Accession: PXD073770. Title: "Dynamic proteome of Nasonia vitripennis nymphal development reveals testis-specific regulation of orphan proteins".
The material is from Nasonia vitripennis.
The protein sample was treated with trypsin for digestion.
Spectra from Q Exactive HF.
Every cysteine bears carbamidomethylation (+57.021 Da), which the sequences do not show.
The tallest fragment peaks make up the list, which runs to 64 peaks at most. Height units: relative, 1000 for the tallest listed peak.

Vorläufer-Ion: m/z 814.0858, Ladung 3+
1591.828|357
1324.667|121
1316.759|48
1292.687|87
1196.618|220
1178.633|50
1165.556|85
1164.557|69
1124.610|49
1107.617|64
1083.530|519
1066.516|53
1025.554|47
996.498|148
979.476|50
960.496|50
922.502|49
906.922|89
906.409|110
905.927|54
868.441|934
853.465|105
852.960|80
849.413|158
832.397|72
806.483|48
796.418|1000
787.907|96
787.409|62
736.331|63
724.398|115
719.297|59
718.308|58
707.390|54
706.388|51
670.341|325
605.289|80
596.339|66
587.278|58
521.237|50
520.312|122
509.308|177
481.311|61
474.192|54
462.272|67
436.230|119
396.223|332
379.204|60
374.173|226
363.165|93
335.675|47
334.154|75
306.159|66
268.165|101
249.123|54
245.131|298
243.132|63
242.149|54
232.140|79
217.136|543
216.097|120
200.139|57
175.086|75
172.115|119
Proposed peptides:
1) MLEFTNIPGLQISQPTPHGFGR (0.99)
Modified residues: none | Chemical formula: C110H170N30O31S | Precursor error: -0.5 ppm | Explained intensity: 75% | Bond coverage: 14 of 21 | Protein's organism: Nasonia vitripennis | Neutral mass: 2439.236 Da
Ion assignments: y15^2 (796.418) | y8 (868.441) | a2 (217.136) | y10 (1083.530) | y15 (1591.828) | int(PGLQ) (396.223) | y6 (670.341) | b2 (245.131) | b3 (374.173) | y11 (1196.618) | int(PGLQI) (509.308) | b7 (849.413) | y9 (996.498) | y12 (1324.667) | int(TN) (216.097) | y4 (436.230) | y16^2+i (853.465) | int(IPG) (268.165) | y15-NH3^2 (787.907) | int(FTN) (363.165) | y16^2 (852.960) | y2 (232.140) | int(PGLQIS) (596.339) | int(LE) (243.132) | b6 (736.331) | y15-H2O^2 (787.409) | y3 (379.204) | int(LQ) (242.149) | int(FT) (249.123) | b4 (521.237) | y9-NH3 (979.476) | y6^2 (335.675)